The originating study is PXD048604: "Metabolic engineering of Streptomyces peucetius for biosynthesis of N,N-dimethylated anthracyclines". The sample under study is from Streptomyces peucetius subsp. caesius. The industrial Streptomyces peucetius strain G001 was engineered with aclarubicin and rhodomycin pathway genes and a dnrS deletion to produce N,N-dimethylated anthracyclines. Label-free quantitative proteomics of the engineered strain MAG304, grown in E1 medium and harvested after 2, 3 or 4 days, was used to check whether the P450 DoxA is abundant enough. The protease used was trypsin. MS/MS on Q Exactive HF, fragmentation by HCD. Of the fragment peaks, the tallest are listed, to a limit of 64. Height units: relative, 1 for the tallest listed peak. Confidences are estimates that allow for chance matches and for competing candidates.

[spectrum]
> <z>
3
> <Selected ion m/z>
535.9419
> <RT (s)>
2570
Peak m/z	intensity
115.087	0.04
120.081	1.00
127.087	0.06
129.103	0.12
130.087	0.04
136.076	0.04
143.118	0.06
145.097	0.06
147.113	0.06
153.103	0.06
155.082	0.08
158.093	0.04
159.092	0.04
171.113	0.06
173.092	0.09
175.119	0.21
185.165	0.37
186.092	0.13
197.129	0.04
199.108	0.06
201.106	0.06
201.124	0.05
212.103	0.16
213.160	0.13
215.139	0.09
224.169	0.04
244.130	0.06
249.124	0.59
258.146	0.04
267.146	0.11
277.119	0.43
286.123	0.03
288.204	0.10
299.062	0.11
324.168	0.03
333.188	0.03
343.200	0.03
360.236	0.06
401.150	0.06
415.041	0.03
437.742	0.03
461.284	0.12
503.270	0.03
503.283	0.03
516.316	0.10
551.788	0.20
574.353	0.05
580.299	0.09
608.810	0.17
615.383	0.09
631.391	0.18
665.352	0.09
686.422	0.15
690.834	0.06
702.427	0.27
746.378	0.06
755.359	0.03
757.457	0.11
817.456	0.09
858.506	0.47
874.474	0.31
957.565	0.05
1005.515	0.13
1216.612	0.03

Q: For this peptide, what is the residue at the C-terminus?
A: Lysine [K].

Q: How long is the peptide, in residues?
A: 16 amino acid residues.

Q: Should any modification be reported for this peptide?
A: No modifications to list.

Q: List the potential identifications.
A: FEIGGPMGDAGLTGRK [very high, 99%]

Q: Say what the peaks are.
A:
ion	m/z
immonium F	120.081
internal GP-28	127.087
y(1)-18	129.103
y(1)-17	130.087
internal IG-28	143.118
y(1)	147.113
internal GP	155.082
internal IG	171.113
internal LT-18	197.129
internal GGP	212.103
internal LT	215.139
a(2)	249.124
b(2)	277.119
internal GPM	286.123
y(7)-17^2	343.200
y(3)	360.236
internal PMGD	401.150
y(9)^2	437.742
y(4)	461.284
y(11)^2	551.788
y(12)^2	580.299
y(13)^2	608.810
y(6)	631.391
y(14)^2	665.352
y(7)	702.427
y(8)	817.456
y(9)	874.474
y(10)	1005.515
y(13)	1216.612

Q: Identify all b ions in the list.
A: b2.

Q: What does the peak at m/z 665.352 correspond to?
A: The annotation at m/z 665.352 is y(14)^2, which stands for the last 14 residues (IGGPMGDAGLTGRK), charge 2+.

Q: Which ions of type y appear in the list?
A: y1, y3, y4, y6, y7, y8, y9, y10, y11, y12, y13 and y14.

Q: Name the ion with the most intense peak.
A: Ion immonium F is the peak at m/z 120.081: the immonium ion of phenylalanine.